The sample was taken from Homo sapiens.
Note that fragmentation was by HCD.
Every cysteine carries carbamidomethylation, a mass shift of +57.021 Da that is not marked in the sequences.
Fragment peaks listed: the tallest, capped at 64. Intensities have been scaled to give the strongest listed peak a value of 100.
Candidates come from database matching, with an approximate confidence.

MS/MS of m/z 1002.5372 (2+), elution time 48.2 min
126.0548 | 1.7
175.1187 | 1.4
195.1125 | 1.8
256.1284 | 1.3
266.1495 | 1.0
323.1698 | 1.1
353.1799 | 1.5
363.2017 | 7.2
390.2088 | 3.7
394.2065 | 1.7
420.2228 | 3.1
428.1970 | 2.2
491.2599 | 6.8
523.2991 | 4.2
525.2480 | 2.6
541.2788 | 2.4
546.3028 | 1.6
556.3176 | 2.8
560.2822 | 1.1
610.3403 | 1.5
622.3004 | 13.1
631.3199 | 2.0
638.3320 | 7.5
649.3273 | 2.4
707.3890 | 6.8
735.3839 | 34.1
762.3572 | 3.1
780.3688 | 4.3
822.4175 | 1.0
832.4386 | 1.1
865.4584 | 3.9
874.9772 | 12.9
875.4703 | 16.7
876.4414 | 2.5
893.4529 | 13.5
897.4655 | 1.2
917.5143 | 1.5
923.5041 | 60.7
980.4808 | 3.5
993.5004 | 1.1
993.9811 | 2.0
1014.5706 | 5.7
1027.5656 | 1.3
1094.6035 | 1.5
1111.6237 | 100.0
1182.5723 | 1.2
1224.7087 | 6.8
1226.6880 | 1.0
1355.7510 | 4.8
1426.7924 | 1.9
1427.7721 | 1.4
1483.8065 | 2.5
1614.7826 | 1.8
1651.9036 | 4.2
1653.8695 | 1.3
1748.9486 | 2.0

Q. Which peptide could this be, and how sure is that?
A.
1) SAPPPAGAMIPPPPSLPGPPR, 99%

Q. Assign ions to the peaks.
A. y1 +R = 175.1187, y5 = 523.2991, y9 = 917.5143, y10 +P = 1014.5706, y11 +P = 1111.6237, y11(2+) = 556.3176, y12 +I = 1224.7087, y13 +M = 1355.7510, y14 +A = 1426.7924, y15 +G = 1483.8065, y17 +PA = 1651.9036, y18 +P = 1748.9486, y18(2+) = 874.9772, y19(2+) +P = 923.5041, b3 +SAP = 256.1284, b4 +P = 353.1799, b8 = 649.3273, b9 +M = 780.3688, b10 +I = 893.4529, y11-NH3 = 1094.6035, b7-H2O = 560.2822, b8-H2O = 631.3199, b9-H2O = 762.3572, a10 = 865.4584, int. PP = 195.1125, int. APP = 266.1495, int. PPAG = 323.1698, int. APPP = 363.2017, int. PPAGA = 394.2065, int. PPPAG = 420.2228, int. PAGAM = 428.1970, int. PPPAGA = 491.2599, int. PPAGAM = 525.2480, int. PAGAMI = 541.2788